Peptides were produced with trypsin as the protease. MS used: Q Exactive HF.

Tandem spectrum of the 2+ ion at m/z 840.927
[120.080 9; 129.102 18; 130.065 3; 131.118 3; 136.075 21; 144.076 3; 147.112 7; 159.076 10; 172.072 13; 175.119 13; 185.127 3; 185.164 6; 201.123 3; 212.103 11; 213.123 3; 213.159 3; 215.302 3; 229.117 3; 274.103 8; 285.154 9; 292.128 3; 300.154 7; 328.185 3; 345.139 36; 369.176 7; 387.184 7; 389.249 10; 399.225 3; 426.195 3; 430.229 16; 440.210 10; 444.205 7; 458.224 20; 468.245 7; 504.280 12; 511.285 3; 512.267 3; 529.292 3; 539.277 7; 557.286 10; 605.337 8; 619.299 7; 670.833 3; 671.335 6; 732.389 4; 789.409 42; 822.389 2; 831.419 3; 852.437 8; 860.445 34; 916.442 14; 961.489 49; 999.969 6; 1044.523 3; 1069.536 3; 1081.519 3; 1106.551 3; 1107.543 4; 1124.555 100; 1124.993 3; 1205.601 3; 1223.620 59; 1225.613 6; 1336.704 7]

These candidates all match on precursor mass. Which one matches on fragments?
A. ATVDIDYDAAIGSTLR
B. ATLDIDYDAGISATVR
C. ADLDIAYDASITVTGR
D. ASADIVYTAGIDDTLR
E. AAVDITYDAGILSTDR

Option D.

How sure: almost certain
Fragment assignments: 175.119 = y1, 389.249 = y3, 504.280 = y4, 619.299 = y5, 732.389 = y6, 789.409 = y7, 860.445 = y8, 961.489 = y9, 1124.555 = y10, 1223.620 = y11, 1336.704 = y12, 159.076 = b2, 345.139 = b4, 458.224 = b5, 557.286 = b6, 1106.551 = y10-H2O, 1107.543 = y10-NH3, 1205.601 = y11-H2O, 212.103 = b3-H2O, 440.210 = b5-H2O, 539.277 = b6-H2O, 1044.523 = b11-H2O, 430.229 = a5, 185.164 = int(IV-CO), 201.123 = int(DI-CO), 213.159 = int(IV), 229.117 = int(DI), 274.103 = int(SAD), 300.154 = int(ADI), 328.185 = int(DIV), 387.184 = int(SADI), 399.225 = int(ADIV), 136.075 = imm Y